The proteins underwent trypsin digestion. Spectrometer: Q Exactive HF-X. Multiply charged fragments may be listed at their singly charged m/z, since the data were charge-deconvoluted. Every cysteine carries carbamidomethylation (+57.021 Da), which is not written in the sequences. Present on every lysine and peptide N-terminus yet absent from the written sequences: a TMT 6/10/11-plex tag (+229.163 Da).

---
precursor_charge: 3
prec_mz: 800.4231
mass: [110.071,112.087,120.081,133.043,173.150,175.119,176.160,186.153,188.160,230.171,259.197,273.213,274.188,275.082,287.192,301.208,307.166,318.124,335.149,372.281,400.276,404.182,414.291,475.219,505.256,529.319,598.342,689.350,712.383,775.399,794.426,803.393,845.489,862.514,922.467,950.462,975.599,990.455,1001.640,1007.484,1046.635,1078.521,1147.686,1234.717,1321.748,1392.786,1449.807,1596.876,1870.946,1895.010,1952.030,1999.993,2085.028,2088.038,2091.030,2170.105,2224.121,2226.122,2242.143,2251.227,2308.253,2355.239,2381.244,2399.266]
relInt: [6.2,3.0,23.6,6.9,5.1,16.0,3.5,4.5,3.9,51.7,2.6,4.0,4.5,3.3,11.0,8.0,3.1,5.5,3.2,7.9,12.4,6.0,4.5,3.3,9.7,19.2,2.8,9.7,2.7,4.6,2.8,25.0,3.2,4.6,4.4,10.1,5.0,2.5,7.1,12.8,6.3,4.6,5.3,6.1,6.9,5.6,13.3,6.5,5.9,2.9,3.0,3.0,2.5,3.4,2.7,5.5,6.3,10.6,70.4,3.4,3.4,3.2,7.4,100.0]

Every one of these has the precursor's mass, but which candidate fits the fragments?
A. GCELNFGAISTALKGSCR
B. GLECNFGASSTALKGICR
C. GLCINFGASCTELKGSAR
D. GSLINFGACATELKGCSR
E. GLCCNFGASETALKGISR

GLECNFGASSTALKGICR (B). Counting the matched b and y ions gives 12 for A, 24 for B, 4 for C, 2 for D and 4 for E.

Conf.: near certain, 99%
Assigned peaks: R-NH3 immonium at 112.09, F immonium at 120.08, C(cam) immonium at 133.04, y(1) at 175.12, intact tag at 230.17, a(1) at 259.20, int(CN) at 275.08, b(1) at 287.19, y(2)-NH3 at 318.12, y(2) at 335.15, a(2) at 372.28, b(2) at 400.28, y(4) at 505.26, b(3) at 529.32, b(4) at 689.35, a(5) at 775.40, p-H2O+++ at 794.43, b(5) at 803.39, y(5)-NH3 at 845.49, y(5) at 862.51, a(6) at 922.47, b(6) at 950.46, y(6) at 975.60, b(7)-NH3 at 990.46, b(7) at 1007.48, y(7) at 1046.64, b(8) at 1078.52, y(8) at 1147.69, y(9) at 1234.72, y(10) at 1321.75, y(11) at 1392.79, y(12) at 1449.81, y(13) at 1596.88, y(15) at 1870.95, b(14) at 1895.01, b(15) at 1952.03, y(16) at 1999.99, p at 2399.27